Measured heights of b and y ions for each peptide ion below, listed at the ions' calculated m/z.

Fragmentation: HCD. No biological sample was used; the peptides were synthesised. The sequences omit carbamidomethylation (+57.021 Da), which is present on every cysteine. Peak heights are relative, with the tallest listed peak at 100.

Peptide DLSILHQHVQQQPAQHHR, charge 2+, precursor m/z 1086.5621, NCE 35
175.119 75 [y1]
229.118 18 [b2]
312.178 42 [y2]
316.150 53 [b3]
429.234 32 [b4]
449.237 40 [y3]
542.318 16 [b5]
577.295 16 [y4]
614.818 2 [y10(2+)]
648.332 7 [y5]
679.377 42 [b6]
683.348 14 [y11(2+)]
745.385 100 [y6]
747.377 13 [y12(2+)]
807.436 55 [b7]
815.907 43 [y13(2+)]
872.449 28 [y14(2+)]
873.444 33 [y7]
928.991 9 [y15(2+)]
944.495 28 [b8]
972.507 12 [y16(2+)]
999.506 9 [b17(2+)]
1001.502 24 [y8]
1029.049 27 [y17(2+)]
1043.563 18 [b9]
1129.561 51 [y9]
1171.622 9 [b10]
1228.629 28 [y10]
1299.680 7 [b11]
1365.688 36 [y11]
1427.739 6 [b12]
1493.747 9 [y12]

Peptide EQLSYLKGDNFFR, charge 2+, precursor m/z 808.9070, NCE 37
175.119 33 [y1]
258.108 76 [b2]
322.187 13 [y2]
371.193 13 [b3]
442.225 10 [y7(2+)]
458.225 6 [b4]
469.256 8 [y3]
498.767 5 [y8(2+)]
580.298 2 [y9(2+)]
583.299 92 [y4]
623.814 8 [y10(2+)]
680.356 5 [y11(2+)]
698.326 10 [y5]
755.347 100 [y6]
883.442 99 [y7]
996.526 70 [y8]
1159.589 49 [y9]
1246.621 60 [y10]
1359.706 27 [y11]

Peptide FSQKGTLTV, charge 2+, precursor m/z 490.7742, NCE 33
118.086 64 [y1]
219.134 100 [y2]
235.108 23 [b2]
325.169 2 [b6(2+)]
332.218 1 [y3]
363.166 7 [b3]
381.711 3 [b7(2+)]
432.235 6 [b8(2+)]
433.266 1 [y4]
490.287 1 [y5]
491.261 6 [b4]
548.283 6 [b5]
618.382 16 [y6]
649.330 28 [b6]
746.441 7 [y7]
762.414 29 [b7]
833.473 19 [y8]
863.462 6 [b8]

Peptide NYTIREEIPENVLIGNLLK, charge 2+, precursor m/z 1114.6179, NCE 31
147.113 12 [y1]
260.197 20 [y2]
278.114 4 [b2]
373.281 10 [y3]
487.324 10 [y4]
544.345 52 [y5]
648.346 6 [b5]
657.429 24 [y6]
680.331 19 [b11(2+)]
729.865 57 [b12(2+)]
770.513 17 [y7]
777.389 11 [b6]
786.407 24 [b13(2+)]
842.949 8 [b14(2+)]
906.432 29 [b7]
928.481 10 [b16(2+)]
983.625 6 [y9]
985.023 32 [b17(2+)]
1019.516 100 [b8]
1209.720 35 [y11]
1245.611 11 [b10]
1322.804 5 [y12]
1359.654 14 [b11]
1458.722 23 [b12]
1571.806 27 [b13]
1684.891 28 [b14]

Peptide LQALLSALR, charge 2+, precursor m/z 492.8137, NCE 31
175.119 5 [y1]
242.150 42 [b2]
280.182 1 [y5(2+)]
288.203 2 [y2]
313.187 24 [b3]
336.724 1 [y6(2+)]
359.240 4 [y3]
426.271 3 [b4]
436.272 1 [y8(2+)]
446.272 24 [y4]
539.355 1 [b5]
559.356 29 [y5]
672.440 24 [y6]
743.477 100 [y7]
871.536 5 [y8]

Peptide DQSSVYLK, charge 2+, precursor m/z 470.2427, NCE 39
147.113 100 [y1]
244.093 45 [b2]
260.197 93 [y2]
423.260 82 [y3]
522.329 14 [y4]
609.361 20 [y5]
696.393 32 [y6]

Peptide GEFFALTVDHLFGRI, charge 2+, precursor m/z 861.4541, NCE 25
132.102 9 [y1]
334.140 41 [b3]
345.224 21 [y3]
481.208 14 [b4]
492.293 24 [y4]
552.245 25 [b5]
585.835 14 [y10(2+)]
605.377 20 [y5]
621.354 25 [y11(2+)]
665.329 14 [b6]
694.888 49 [y12(2+)]
742.436 28 [y6]
766.377 14 [b7]
768.422 53 [y13(2+)]
795.907 37 [b14(2+)]
857.463 55 [y7]
956.531 38 [y8]
1057.579 100 [y9]
1170.663 51 [y10]
1241.700 37 [y11]

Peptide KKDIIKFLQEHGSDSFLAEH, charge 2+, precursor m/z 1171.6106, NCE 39
156.077 100 [y1]
257.197 14 [b2]
285.119 11 [y2]
356.156 19 [y3]
372.224 11 [b3]
469.241 7 [y4]
485.308 18 [b4]
598.392 16 [b5]
616.309 4 [y5]
703.341 4 [y6]
873.556 4 [b7]

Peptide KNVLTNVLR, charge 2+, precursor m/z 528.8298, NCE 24
175.119 8 [y1]
243.145 8 [b2]
288.203 3 [y2]
342.214 14 [b3]
387.271 1 [y3]
407.761 1 [y7(2+)]
455.298 10 [b4]
464.782 2 [y8(2+)]
501.314 7 [y4]
556.345 3 [b5]
602.362 31 [y5]
715.446 46 [y6]
769.457 1 [b7]
814.515 40 [y7]
882.541 5 [b8]
928.557 100 [y8]